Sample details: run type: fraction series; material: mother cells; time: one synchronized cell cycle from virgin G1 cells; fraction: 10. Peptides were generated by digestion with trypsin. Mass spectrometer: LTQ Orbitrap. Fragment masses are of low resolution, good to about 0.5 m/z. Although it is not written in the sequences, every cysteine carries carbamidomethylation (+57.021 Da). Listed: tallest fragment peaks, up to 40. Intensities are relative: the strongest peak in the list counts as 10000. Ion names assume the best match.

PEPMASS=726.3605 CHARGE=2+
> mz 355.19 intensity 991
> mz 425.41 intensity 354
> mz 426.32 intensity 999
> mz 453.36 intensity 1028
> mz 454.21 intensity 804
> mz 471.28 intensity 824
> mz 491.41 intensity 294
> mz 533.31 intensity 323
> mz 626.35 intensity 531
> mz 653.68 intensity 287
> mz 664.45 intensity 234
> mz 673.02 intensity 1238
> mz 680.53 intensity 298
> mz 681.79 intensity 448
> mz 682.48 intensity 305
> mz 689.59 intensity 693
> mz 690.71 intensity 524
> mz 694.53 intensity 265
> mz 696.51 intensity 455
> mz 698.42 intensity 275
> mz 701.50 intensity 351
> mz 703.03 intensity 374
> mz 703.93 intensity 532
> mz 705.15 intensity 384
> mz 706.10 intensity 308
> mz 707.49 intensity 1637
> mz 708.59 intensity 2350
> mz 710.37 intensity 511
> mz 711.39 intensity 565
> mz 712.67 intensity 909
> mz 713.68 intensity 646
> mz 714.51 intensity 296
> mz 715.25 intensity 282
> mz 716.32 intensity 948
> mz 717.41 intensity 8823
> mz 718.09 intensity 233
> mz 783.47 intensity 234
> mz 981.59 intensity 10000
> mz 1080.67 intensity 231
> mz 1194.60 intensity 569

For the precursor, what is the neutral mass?
Take the m/z, subtract 1.00728, multiply what remains by 2, and you get 1450.706 Da.

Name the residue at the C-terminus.
R (arginine).

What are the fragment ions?
y5 at 533.31; y6 at 696.51; y7 at 783.47; y9 at 981.59; y9++ at 491.41; y10 at 1080.67; y11 at 1194.60; b4 at 471.28; b3-NH3 at 355.19; b4-H2O at 453.36; precursor-H2O++ at 717.41

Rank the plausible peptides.
1. QENVPTSYTSGLR [99%]

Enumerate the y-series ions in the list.
y5, y6, y7, y9, y10 and y11.